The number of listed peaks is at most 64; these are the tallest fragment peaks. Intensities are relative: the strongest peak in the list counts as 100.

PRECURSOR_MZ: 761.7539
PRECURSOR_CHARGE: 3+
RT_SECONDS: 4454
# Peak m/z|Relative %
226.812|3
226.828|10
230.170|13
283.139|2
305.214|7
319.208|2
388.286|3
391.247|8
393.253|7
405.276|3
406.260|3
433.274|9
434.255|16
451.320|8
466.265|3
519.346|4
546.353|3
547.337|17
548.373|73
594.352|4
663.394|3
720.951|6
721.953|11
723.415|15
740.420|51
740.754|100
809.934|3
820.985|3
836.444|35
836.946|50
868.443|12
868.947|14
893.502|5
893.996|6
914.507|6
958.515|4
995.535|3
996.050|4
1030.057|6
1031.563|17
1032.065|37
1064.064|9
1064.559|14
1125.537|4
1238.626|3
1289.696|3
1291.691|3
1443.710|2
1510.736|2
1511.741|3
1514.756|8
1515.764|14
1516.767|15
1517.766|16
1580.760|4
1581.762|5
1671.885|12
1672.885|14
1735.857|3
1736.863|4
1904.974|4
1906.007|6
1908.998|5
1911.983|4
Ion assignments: int. PGQ 283.139 | cleaved tag 305.214 | a1 406.260 | b1 434.255 | y1 451.320 | b5^2 466.265 | a2 519.346 | b2 547.337 | y2 548.373 | y3 663.394 | p-64^3 740.420 | p-64^3+i 740.754 | b12^2 868.443 | y12^2 868.947 | y5-64 893.502 | b5-17 914.507 | y8-17 1238.626 | b12 1735.857 | b12+i 1736.863
Match: (+304.21)-EIPMRPGQLFM(+15.99)DPK(+304.21)
Confidence in the match: fairly high, 90%
Modifications: a TMTpro tag on the N-terminus, oxidation on M11 and a TMTpro tag on K14 | Calculated monoisotopic mass: 2282.2412 Da | Matched intensity: 45% | Precursor neutral mass: 2282.240 Da

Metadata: For digestion, trypsin was used. Note that the instrument was Orbitrap Fusion Lumos.